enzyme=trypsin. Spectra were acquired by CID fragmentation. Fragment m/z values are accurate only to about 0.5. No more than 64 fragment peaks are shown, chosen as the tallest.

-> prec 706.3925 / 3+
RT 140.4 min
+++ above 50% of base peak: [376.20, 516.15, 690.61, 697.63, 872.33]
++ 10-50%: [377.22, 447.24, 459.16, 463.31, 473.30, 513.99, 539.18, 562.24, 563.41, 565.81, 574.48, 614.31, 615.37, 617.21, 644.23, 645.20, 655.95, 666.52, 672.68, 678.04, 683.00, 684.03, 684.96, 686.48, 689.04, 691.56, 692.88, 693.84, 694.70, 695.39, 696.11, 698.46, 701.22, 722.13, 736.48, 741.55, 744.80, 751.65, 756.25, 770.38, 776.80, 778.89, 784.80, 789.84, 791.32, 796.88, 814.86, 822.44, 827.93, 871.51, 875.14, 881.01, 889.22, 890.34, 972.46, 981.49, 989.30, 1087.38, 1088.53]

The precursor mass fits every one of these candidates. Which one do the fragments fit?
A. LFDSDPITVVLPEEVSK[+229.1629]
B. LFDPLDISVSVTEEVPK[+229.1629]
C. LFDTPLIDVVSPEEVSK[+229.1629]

A fits best. The b and y ions that match come to 14 for A, 7 for B and 7 for C.

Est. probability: 0.99
Peak annotations:
y1 or b3: 376.20
b14(2+): 778.89
y9(2+): 615.37
y6(2+): 459.16
b10: 1087.38
y12(2+) or b7-H2O: 770.38
y3: 562.24
y11(2+): 722.13
y14(2+) or b16(2+): 871.51
b10 13C: 1088.53
y13(2+) or b15(2+): 827.93
b8: 889.22
y2: 463.31